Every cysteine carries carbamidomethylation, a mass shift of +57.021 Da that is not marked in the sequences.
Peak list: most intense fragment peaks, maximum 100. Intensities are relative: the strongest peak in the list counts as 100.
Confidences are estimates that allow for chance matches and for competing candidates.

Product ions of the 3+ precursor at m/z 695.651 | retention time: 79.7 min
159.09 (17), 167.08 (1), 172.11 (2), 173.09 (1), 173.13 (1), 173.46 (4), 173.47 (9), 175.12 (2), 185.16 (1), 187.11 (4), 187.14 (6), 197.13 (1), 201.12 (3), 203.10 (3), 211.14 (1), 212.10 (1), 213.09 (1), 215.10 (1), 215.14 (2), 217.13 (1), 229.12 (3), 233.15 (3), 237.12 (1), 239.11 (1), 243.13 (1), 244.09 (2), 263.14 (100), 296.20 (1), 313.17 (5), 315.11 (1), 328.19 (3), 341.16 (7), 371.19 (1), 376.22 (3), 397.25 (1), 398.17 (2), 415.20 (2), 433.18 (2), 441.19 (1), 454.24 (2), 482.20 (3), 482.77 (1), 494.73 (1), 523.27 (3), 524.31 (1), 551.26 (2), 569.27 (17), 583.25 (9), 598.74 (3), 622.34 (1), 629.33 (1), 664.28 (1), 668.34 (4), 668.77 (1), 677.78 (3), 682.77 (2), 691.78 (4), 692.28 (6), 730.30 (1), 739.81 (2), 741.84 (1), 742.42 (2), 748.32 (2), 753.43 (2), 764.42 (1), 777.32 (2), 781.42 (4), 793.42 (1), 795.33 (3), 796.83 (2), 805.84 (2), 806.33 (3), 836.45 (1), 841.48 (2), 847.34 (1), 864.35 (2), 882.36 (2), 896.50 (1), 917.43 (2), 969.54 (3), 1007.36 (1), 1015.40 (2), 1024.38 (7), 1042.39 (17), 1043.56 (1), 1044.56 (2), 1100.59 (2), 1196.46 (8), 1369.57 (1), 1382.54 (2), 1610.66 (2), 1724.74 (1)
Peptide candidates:
* DQTHTPDSCPGWLDVLPF 99%
Theoretical neutral mass: 2083.9309 Da; Backbone bonds with an ion: 12 of 17; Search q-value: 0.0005; Specificity: one end was not made by the enzyme
Annotated peaks: 159.09 immonium W, 187.11 DV-CO internal, 201.12 LD-CO internal, 211.14 LP internal, 213.09 PD internal, 215.10 DV internal, 229.12 LD internal, 239.11 TH internal, 244.09 b2, 263.14 y2, 315.11 CPG internal, 328.19 LDV internal, 341.16 PGW internal, 376.22 y3, 398.17 b7(2+), 415.20 WLD internal, 454.24 PGWL internal, 482.20 b4, 569.27 PGWLD internal, 583.25 b5, 598.74 b11(2+), 668.34 PGWLDV internal, 682.77 b12-H2O(2+), 691.78 b12(2+), 692.28 b12(2+) iso1, 739.81 b13-NH3(2+), 748.32 b13(2+), 777.32 b7-H2O, 795.33 b7, 796.83 b14-H2O(2+), 805.84 b14(2+), 806.33 b14(2+) iso1, 864.35 b8-H2O, 882.36 b8, 1024.38 b9-H2O, 1042.39 b9, 1043.56 y9, 1044.56 y9 iso1, 1196.46 b11, 1382.54 b12, 1610.66 b14

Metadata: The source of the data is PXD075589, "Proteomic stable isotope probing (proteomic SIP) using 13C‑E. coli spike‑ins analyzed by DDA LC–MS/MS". Experimental condition: organism: mouse gut microbiome with Escherichia coli spike-in; material: feces peptides spiked with E. coli peptides; treatment: 13C-labeled E. coli peptide spike-in; dose: 2 atom% 13C. Enzyme used for proteolysis: trypsin. The mass spectrometer used was Orbitrap Fusion, with HCD as the fragmentation method.